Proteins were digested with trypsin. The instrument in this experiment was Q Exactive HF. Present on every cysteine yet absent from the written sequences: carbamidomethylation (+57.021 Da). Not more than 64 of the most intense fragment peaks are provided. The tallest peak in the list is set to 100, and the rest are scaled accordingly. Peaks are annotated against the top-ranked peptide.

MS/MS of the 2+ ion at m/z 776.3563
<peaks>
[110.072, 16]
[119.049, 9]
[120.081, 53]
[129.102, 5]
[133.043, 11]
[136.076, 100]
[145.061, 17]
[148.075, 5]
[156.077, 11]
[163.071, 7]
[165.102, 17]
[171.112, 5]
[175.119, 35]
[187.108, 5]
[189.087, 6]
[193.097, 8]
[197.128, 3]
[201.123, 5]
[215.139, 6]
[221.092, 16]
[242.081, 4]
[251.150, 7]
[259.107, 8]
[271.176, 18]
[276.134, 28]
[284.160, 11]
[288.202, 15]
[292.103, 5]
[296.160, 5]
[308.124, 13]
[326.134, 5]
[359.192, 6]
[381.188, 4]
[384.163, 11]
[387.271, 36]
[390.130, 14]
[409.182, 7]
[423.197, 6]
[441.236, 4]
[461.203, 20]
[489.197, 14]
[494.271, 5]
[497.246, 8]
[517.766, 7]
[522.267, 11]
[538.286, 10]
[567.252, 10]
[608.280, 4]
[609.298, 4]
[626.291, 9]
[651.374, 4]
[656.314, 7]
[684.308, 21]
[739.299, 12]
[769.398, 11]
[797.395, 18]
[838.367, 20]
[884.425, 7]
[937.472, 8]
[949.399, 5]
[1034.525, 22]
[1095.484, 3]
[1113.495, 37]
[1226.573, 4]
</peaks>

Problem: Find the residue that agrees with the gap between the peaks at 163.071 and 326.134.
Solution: The separation is 163.063, consistent with tyrosine (Y) at residue mass 163.063.

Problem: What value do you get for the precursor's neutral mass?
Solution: That works out to 1550.698 Da: (m/z − 1.00728) × 2.

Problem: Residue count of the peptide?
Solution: Residue count: 15.

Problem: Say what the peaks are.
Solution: {"Imm-H": 110.072, "Imm-F": 120.081, "Imm-Y": 136.076, "y(2)-H2O": 145.061, "y(2)": 163.071, "internal YG-CO": 193.097, "internal IS": 201.123, "internal YG": 221.092, "internal HI": 251.150, "b(2)-NH3": 259.107, "b(2)": 276.134, "y(3)-H2O": 308.124, "y(3)": 326.134, "internal VGDH": 409.182, "internal GDHI": 423.197, "a(6)": 656.314, "b(6)": 684.308, "a(7)": 769.398, "b(7)": 797.395, "b(8)": 884.425, "b(11)-H2O": 1095.484, "b(11)": 1113.495, "b(12)": 1226.573}

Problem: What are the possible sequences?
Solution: FQVGDHISGGDIYGS (prob. 99%)

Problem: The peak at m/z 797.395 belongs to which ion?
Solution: At m/z 797.395 the ion is b(7), which denotes the first 7 residues (FQVGDHI), charge 1+.

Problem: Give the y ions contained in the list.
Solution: y2 and y3.

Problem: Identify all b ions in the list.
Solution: b2, b6, b7, b8, b11 and b12.